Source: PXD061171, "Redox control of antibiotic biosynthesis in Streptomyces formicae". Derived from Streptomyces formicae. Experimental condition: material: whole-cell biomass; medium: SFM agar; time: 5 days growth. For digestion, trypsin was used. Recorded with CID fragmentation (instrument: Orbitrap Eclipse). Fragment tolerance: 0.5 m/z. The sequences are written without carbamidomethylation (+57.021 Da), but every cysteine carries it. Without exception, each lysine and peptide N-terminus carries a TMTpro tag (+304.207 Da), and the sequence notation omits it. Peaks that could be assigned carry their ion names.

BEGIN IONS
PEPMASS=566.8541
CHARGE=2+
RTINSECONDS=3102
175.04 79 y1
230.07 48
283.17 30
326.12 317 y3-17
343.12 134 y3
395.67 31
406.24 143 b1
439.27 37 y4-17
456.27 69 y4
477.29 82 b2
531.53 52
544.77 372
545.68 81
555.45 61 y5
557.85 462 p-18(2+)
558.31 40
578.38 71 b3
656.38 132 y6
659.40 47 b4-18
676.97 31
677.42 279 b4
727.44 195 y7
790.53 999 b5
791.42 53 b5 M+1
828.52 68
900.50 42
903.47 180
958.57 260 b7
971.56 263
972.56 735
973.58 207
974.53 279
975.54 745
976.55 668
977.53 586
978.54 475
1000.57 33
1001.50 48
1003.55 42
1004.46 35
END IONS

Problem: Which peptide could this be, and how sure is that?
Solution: TATVLPAR (99%)